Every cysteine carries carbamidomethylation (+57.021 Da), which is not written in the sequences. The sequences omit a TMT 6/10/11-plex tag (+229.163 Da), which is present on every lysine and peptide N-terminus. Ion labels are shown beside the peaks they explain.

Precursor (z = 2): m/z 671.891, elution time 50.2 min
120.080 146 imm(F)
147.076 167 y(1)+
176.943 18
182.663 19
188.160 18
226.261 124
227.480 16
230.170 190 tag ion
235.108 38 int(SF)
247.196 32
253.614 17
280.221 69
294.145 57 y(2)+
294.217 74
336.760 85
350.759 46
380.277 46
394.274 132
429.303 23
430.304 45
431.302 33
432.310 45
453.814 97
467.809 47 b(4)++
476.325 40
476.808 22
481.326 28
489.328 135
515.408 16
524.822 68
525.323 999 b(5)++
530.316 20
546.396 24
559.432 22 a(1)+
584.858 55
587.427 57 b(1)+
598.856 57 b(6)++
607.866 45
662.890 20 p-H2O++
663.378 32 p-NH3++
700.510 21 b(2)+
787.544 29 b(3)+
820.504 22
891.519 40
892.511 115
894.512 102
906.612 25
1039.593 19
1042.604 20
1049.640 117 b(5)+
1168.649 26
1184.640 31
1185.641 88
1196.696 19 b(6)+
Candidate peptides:
- KLSFDFQ | 99%
Modified residues: only the fixed ones
Theoretical neutral mass: 1341.7698 Da
Matched intensity: 52%
Cleavages seen: 6 of 6
Precursor neutral mass: 1341.767 Da

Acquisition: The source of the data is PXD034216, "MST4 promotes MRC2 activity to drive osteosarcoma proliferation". The sample material stems from Homo sapiens. The sample: strain: SaOS-2; material: osteosarcoma cells; tmt mix: MST4 overexpression and empty vector control, three replicates each. Digestion enzyme: trypsin. Note that the data were acquired on Orbitrap Fusion with HCD fragmentation.